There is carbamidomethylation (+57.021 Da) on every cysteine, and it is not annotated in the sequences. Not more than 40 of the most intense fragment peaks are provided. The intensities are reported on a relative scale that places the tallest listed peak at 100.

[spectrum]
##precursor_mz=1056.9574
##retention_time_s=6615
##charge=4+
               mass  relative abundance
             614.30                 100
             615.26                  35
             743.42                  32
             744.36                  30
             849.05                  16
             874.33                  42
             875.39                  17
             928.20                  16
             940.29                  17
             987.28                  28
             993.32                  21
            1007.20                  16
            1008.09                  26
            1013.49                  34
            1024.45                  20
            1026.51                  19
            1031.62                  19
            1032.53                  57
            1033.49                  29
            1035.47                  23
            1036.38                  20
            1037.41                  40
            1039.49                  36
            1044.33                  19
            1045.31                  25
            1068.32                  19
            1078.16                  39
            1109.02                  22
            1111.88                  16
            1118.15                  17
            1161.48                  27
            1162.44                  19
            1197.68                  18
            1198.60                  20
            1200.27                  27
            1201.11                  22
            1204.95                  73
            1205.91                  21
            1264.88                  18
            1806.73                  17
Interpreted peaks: 614.30 [y6] | 743.42 [y7 +E] | 874.33 [y8 +M] | 1078.16 [y21^2] | 1200.27 [y23^2 +ED] | 1264.88 [y24^2 +E] | 1037.41 [b10] | 1806.73 [b34^2] | 1026.51 [b11-H3PO4] | 615.26 [y6 M+1] | 875.39 [y8 M+1]
Potential peptides:
- DVAGAS[+79.9663]WGNVSGEEEEEEDGPAVLVEQLTDSAMEPTGPSR, 0.25
- DVAGASWGNVS[+79.9663]GEEEEEEDGPAVLVEQLTDSAMEPTGPSR, 0.15
- DVAGASWGNVSGEEEEEEDGPAVLVEQLTDS[+79.9663]AMEPTGPSR, 0.10
- DVAGASWGNVSGEEEEEEDGPAVLVEQLT[+79.9663]DSAMEPTGPSR, 0.05
Observed mass: 4223.800 Da

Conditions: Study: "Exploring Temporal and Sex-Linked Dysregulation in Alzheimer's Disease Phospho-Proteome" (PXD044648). Biological source: Mus musculus. Sample details: material: hippocampus; time: 9 months of age; extract: TiO2-enriched phosphopeptides. Enzymatic digestion was performed using trypsin. For these measurements the instrument was LTQ Orbitrap Elite and fragmentation was done by CID. Low-resolution MS/MS; allow 0.5 m/z on fragment masses.